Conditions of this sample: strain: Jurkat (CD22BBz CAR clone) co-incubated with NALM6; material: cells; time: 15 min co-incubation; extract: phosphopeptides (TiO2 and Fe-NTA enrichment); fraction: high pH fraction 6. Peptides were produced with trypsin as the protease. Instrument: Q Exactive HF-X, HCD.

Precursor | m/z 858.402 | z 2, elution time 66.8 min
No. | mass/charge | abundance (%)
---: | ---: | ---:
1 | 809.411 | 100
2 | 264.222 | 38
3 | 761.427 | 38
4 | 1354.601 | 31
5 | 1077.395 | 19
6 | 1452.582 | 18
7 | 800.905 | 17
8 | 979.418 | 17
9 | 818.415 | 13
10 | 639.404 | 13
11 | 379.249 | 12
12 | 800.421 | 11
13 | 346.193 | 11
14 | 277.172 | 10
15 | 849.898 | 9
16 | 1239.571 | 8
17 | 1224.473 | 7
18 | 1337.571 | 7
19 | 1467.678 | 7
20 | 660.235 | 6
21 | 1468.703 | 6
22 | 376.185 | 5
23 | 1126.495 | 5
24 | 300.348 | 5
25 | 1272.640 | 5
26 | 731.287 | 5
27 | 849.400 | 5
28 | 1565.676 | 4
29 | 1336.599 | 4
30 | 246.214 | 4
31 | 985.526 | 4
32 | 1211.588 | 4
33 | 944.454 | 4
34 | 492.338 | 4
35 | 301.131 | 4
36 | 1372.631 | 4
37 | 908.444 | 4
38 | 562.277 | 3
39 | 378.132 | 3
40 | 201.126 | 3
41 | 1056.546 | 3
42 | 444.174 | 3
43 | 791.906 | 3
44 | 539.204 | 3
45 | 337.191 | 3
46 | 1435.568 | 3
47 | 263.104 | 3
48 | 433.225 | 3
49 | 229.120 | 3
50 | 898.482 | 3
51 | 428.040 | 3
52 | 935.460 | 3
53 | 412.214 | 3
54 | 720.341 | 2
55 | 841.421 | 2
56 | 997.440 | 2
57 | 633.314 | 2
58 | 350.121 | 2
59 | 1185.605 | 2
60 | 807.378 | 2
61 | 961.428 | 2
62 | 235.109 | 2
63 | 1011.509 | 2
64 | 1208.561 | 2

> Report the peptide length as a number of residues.
A total of 15 residues.

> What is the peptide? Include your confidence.
R(+6)NS(ph)SEASSGDFLDLK(+4)
Confidence in the match: high, 98%
Other possibilities: none

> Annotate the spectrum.
- 264.222: y2
- 379.249: y3
- 492.338: y4
- 639.404: y5
- 898.482: y8
- 985.526: y9
- 1056.546: y10
- 1185.605: y11
- 1272.640: y12
- 277.172: b2
- 444.174: b3
- 660.235: b5
- 731.287: b6
- 1077.395: b10
- 539.204: b10^2
- 1224.473: b11
- 1337.571: b12
- 1452.582: b13
- 1565.676: b14
- 246.214: y2-H2O
- 346.193: b3-H3PO4
- 433.225: b4-H3PO4
- 562.277: b5-H3PO4
- 633.314: b6-H3PO4
- 720.341: b7-H3PO4
- 807.378: b8-H3PO4
- 979.418: b10-H3PO4
- 1126.495: b11-H3PO4
- 1239.571: b12-H3PO4
- 1354.601: b13-H3PO4
- 1435.568: b13-NH3
- 1467.678: b14-H3PO4
- 809.411: precursor-H3PO4^2
- 849.400: precursor-H2O^2
- 849.898: precursor-NH3^2
- 201.126: int(LD-CO)
- 229.120: int(LD)
- 235.109: int(DF-CO)
- 263.104: int(DF)

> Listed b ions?
b2, b3, b5, b6, b10, b11, b12, b13 and b14.